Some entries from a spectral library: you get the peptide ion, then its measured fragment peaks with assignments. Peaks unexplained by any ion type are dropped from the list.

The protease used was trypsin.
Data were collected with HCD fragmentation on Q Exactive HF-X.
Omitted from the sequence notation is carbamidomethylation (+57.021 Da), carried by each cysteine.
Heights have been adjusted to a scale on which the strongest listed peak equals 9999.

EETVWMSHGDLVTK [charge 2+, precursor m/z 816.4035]
```text
  [1173.590, 9999] y10
  [248.164, 7923] y2
  [342.134, 7750] b3-H2O
  [987.507, 7349] y9
  [856.464, 7175] y8
  [360.145, 5739] b3
  [441.204, 5327] b4-H2O
  [807.397, 4273] precursor-H2O 2+
  [587.299, 3813] y10 2+
  [259.096, 3447] b2
  [769.431, 3084] y7
  [147.115, 3038] y1
  [632.371, 2967] y6
  [687.359, 2862] y12 2+
  [129.104, 2382] y1-H2O
  [460.320, 2290] y4
  [459.215, 2222] b4
  [627.286, 1803] b5-H2O
  [1384.641, 1698] b12
  [231.101, 1688] a2
  [347.233, 1610] y3
  [636.833, 1580] y11 2+
  [159.094, 1555] W immonium
  [230.153, 1398] y2-H2O
  [1285.573, 1381] b11
  [241.085, 1278] b2-H2O
  [130.088, 1251] y1-NH3
  [645.298, 1223] b5
  [1172.484, 1211] b10
  [1272.662, 1134] y11
  [173.131, 1118] TV-CO internal
  [431.220, 883] a4
  [1373.705, 853] y12
  [201.126, 829] TV internal
  [1366.628, 681] b12-H2O
  [578.787, 661] y10-NH3 2+
  [286.161, 642] VW internal
  [387.207, 619] TVW internal
  [617.304, 591] a5
  [1155.581, 573] y10-H2O
  [104.055, 567] M immonium
  [1267.563, 566] b11-H2O
  [1154.471, 547] b10-H2O
```
ID confidence: secure

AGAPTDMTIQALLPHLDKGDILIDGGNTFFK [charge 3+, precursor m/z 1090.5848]
```text
  [994.031, 9999] y18 2+
  [1024.214, 6661] y28 3+
  [314.139, 5153] PTD internal
  [1313.733, 3522] y24 2+
  [1050.576, 3455] y19 2+
  [1206.673, 3442] y22 2+
  [1142.641, 3440] y21 2+
  [1263.211, 2647] y23 2+
  [885.423, 2605] y8
  [1198.160, 2346] y22-NH3 2+
  [1379.265, 1956] y25 2+
  [998.506, 1916] y9
  [1224.665, 1894] y11
  [858.418, 1868] b9
  [1111.604, 1808] y10
  [129.068, 1746] b2
  [1107.124, 1746] y20 2+
  [120.082, 1724] F immonium
  [200.106, 1637] b3
  [513.235, 1613] b6
  [546.231, 1496] PTDMT internal
  [840.402, 1483] b9-H2O
  [1436.766, 1447] y26 2+
  [445.181, 1445] PTDM internal
  [147.115, 1423] y1
  [644.276, 1326] b7
  [1380.730, 1223] b14
```
ID confidence: secure